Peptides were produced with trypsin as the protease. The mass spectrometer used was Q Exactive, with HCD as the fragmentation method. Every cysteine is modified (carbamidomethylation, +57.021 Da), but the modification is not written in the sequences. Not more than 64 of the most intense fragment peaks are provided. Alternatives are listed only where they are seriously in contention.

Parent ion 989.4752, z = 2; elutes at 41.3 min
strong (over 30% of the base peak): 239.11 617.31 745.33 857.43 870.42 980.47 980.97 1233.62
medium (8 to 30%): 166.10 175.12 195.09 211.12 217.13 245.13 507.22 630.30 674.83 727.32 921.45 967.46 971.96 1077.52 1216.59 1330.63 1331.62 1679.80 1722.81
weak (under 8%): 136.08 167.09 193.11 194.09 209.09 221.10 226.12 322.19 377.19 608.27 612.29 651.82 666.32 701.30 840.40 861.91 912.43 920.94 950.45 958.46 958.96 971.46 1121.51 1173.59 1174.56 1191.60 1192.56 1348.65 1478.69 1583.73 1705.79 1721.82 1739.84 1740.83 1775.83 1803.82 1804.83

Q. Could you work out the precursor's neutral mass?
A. 1976.936 Da = 2 × (m/z − 1.00728).

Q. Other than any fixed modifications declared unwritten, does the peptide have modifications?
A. Modified: yes (deamidation on N6).

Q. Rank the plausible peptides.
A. HTPFFN(+0.98)GYRPQFYFR, probability 99%

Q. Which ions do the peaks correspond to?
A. 175.12 [y1] | 322.19 [y2] | 857.43 [y6] | 1233.62 [y9] | 617.31 [y9++] | 1348.65 [y10] | 674.83 [y10++] | 1739.84 [y13] | 870.42 [y13++] | 920.94 [y14++] | 239.11 [b2] | 630.30 [b5] | 745.33 [b6] | 1121.51 [b9] | 1803.82 [b14] | 840.40 [y6-NH3] | 1216.59 [y9-NH3] | 1331.62 [y10-NH3] | 666.32 [y10-NH3++] | 1478.69 [y11-NH3] | 1722.81 [y13-NH3] | 861.91 [y13-NH3++] | 912.43 [y14-NH3++] | 221.10 [b2-H2O] | 612.29 [b5-H2O] | 727.32 [b6-H2O] | 211.12 [a2] | 1775.83 [a14] | 980.47 [parent-H2O++] | 980.97 [parent-NH3++] | 217.13 [internal PF-CO] | 226.12 [internal PQ] | 245.13 [internal PF] | 377.19 [internal GYR] | 507.22 [internal PFFN(+0.98)] | 136.08 [immonium Y] | 921.45 [y14++ isotope] | 1740.83 [y13 isotope] | 1804.83 [b14 isotope]

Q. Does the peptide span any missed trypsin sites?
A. Zero.

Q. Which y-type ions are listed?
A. y1, y2, y6, y9, y10, y13 and y14.

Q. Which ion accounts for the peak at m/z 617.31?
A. What appears at m/z 617.31 is y9++, namely the last 9 residues (GYRPQFYFR), charge 2+.

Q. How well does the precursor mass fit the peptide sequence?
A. A theoretical m/z of 989.4734 puts the error at +1.8 ppm.